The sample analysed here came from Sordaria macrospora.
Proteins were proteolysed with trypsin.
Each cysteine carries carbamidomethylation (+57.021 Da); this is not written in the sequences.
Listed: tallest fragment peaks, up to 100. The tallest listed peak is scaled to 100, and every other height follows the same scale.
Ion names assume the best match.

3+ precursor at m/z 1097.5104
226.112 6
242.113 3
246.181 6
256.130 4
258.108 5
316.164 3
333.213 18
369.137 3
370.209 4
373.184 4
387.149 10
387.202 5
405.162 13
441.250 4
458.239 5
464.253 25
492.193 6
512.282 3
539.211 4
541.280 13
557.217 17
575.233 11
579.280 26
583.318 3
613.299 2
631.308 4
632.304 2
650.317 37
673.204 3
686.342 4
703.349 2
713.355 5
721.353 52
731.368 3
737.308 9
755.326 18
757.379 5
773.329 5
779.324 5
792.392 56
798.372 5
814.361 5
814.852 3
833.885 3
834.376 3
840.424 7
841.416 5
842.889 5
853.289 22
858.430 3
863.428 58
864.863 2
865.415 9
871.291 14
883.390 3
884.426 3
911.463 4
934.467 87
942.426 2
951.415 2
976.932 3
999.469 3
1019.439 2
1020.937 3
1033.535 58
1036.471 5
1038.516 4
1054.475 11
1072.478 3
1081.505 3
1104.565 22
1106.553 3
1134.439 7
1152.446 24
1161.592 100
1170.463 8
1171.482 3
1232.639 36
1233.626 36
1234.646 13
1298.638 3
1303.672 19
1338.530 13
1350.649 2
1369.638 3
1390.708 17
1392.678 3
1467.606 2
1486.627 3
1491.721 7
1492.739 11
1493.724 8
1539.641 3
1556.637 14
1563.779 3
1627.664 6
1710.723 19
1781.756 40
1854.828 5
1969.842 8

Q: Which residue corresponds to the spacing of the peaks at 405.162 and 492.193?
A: The separation is 87.031, consistent with serine (S) at residue mass 87.032.

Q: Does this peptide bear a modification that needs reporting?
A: Yes, this peptide carries phosphorylation on T6.

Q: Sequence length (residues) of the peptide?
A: 35 amino acid residues.

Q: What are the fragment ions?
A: 246.18 = y2 | 258.11 = b3-H2O | 316.16 = int(PAF) | 333.21 = y3 | 387.15 = b4-H2O | 387.20 = int(PAFA) | 405.16 = b4 | 458.24 = int(PAFAA) | 464.25 = y4 | 492.19 = b5 | 575.23 = b6-H3PO4 | 579.28 = y5 | 632.30 = y6-H2O | 650.32 = y6 | 673.20 = b6 | 703.35 = y7-H2O | 721.35 = y7 | 773.33 = b8-H3PO4 | 792.39 = y8 | 853.29 = b8-H2O | 863.43 = y9 | 934.47 = y10 | 1033.54 = y11 | 1072.48 = b11-H3PO4 | 1104.57 = y12 | 1152.45 = b11-H2O | 1161.59 = y13 | 1170.46 = b11 | 1232.64 = y14 | 1303.67 = y15 | 1338.53 = b13 | 1390.71 = y16 | 1467.61 = b14-H2O | 1556.64 = b15 | 1710.72 = b17-H2O | 1781.76 = b18-H2O | 1969.84 = b20-H2O

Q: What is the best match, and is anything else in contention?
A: STSEST[Phospho]PTPTTPAFAATATSAAGAVAAAAADMSVK
Estimated probability: 0.85
Alternatives: STSESTPT[Phospho]PTTPAFAATATSAAGAVAAAAADMSVK (confidence 0.10)
The fragments leave the site open.

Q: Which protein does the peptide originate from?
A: Glucose-6-phosphate 1-epimerase (SMACR_04833, A0A8S8ZRA4), residues 117 to 151.

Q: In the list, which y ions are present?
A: y2, y3, y4, y5, y6, y7, y8, y9, y10, y11, y12, y13, y14, y15 and y16.

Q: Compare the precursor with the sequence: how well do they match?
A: Calculated m/z: 1097.5093; error: +1.0 ppm.

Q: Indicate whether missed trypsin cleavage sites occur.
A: No missed cleavages.